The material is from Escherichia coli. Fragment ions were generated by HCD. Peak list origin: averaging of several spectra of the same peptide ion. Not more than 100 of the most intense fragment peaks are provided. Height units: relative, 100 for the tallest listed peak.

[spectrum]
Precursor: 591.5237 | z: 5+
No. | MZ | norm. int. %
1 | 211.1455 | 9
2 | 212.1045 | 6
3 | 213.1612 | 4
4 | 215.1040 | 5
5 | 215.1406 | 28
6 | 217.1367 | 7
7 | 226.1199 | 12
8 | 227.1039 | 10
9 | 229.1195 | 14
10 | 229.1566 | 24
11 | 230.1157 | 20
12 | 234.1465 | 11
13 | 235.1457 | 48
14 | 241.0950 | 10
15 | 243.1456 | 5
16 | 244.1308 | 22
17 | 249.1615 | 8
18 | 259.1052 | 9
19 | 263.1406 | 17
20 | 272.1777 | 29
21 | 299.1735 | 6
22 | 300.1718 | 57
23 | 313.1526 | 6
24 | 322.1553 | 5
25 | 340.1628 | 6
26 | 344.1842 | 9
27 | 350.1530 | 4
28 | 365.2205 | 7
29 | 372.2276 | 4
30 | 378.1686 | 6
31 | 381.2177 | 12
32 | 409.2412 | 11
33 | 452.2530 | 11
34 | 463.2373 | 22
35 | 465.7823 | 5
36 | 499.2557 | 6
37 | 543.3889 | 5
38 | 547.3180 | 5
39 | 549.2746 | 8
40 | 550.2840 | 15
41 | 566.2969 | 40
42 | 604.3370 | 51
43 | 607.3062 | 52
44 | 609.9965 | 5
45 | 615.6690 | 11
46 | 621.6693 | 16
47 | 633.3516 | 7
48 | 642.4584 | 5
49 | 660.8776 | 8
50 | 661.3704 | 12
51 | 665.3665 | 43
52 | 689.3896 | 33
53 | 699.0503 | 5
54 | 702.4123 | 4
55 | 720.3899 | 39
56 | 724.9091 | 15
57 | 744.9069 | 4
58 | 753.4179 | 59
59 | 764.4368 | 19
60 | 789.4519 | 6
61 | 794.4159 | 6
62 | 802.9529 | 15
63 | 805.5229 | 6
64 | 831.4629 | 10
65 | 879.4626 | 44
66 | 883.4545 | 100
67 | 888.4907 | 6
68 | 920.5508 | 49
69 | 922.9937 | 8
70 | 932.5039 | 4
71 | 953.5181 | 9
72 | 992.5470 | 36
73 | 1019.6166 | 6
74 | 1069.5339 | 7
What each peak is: 234.1465 [y2] | 381.2177 [y3] | 452.2530 [y4] | 566.2969 [y5] | 665.3665 [y6] | 764.4368 [y7] | 879.4626 [y8] | 992.5470 [y9] | 299.1735 [b3] | 409.2412 [b8^2+] | 465.7823 [b9^2+] | 547.3180 [b10^2+] | 604.3370 [b11^2+] | 660.8776 [b12^2+] | 689.3896 [b13^2+] | 724.9091 [b14^2+] | 753.4179 [b15^2+] | 802.9529 [b16^2+] | 831.4629 [b17^2+] | 888.4907 [b18^2+] | 621.6693 [b19^3+] | 549.2746 [y5-NH3] | 744.9069 [b15-NH3^2+] | 922.9937 [b19-H2O^2+] | 241.0950 [internal GNS-H2O] | 259.1052 [internal GNS] | 661.3704 [b12^2+ isotope]
ID: LANKPGVHIYNLGAGVGNSVLDVVNAFSK (0.99)
Modified residues: none; Bond coverage: 21 of 28; Protein's organism: Escherichia coli